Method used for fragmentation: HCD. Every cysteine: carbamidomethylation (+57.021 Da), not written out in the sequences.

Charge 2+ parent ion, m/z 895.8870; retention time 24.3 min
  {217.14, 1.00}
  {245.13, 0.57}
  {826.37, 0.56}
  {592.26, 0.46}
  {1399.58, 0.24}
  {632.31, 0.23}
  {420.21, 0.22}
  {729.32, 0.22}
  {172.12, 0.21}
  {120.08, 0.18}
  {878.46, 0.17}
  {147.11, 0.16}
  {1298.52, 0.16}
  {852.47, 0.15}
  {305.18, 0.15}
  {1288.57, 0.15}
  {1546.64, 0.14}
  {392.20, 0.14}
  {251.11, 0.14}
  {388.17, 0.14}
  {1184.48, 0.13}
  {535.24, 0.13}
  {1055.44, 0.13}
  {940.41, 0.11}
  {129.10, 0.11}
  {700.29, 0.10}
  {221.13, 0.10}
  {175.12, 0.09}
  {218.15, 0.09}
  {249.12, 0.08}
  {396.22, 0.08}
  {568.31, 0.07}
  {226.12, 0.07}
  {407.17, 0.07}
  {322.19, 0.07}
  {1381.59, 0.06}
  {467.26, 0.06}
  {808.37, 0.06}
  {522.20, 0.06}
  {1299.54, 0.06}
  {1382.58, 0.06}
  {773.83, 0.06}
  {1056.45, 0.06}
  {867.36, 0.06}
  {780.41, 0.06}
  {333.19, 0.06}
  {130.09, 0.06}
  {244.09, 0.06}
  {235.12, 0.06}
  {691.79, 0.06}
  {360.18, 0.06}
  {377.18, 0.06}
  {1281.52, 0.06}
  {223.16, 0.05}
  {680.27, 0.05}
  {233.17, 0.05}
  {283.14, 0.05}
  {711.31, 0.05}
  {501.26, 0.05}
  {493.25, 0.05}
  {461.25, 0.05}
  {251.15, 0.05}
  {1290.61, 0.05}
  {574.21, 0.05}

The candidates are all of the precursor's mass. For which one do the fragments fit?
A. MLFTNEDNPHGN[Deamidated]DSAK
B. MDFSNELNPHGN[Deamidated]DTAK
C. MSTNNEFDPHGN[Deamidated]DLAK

MLFTNEDNPHGN[Deamidated]DSAK, option A.

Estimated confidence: 0.99
Ion assignments: 120.08 [imm. F] | 129.10 [y1-H2O] | 130.09 [y1-NH3] | 147.11 [y1] | 217.14 [a2] | 218.15 [y2] | 221.13 [internal FT-CO] | 235.12 [internal PH] | 244.09 [internal NE] | 245.13 [b2] | 249.12 [internal FT] | 305.18 [y3] | 392.20 [b3] | 407.17 [internal PHGN[Deamidated]] | 420.21 [y4] | 493.25 [b4] | 522.20 [internal PHGN[Deamidated]D] | 535.24 [y5] | 592.26 [y6] | 700.29 [y13^2+] | 711.31 [y7-H2O] | 729.32 [y7] | 773.83 [y14^2+] | 808.37 [y8-H2O] | 826.37 [y8] | 940.41 [y9] | 1055.44 [y10] | 1184.48 [y11] | 1298.52 [y12] | 1399.58 [y13] | 1546.64 [y14]